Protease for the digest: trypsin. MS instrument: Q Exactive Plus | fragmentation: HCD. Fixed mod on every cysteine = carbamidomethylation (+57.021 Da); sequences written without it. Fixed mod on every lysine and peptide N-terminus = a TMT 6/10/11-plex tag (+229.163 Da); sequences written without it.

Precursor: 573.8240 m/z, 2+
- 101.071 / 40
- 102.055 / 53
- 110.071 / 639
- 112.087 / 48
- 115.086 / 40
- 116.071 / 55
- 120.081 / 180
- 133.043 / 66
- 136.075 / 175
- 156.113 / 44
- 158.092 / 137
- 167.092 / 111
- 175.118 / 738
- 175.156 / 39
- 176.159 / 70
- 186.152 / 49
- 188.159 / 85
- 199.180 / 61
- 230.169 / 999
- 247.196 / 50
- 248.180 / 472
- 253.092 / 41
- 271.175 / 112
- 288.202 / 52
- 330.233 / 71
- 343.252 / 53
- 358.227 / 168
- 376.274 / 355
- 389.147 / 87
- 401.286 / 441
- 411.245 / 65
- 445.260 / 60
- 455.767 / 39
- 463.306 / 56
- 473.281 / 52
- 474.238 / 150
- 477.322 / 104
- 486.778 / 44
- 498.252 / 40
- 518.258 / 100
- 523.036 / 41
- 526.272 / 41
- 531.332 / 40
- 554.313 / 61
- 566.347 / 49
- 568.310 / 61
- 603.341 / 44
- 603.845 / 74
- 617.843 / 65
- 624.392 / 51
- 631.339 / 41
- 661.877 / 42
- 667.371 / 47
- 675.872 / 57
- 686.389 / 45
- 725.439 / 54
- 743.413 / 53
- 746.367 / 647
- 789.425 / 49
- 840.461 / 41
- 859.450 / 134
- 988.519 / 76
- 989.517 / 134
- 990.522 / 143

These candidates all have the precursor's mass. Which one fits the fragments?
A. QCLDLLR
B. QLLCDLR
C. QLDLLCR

A fits best. b and y ions matched in the spectrum: 9 for A, 5 for B and 3 for C.

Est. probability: 0.99
Identified fragments: 230.169 -> whole tag, 175.118 -> y1, 746.367 -> b4, 401.286 -> y3, 358.227 -> b1, 158.092 -> y1-NH3, 859.450 -> b5, 271.175 -> y2-NH3, 518.258 -> b2, 389.147 -> int(CLD), 330.233 -> a1, 133.043 -> immonium C(cam), 288.202 -> y2, 789.425 -> y6, 112.087 -> immonium R-NH3, 603.341 -> a3, 631.339 -> b3, 101.071 -> immonium Q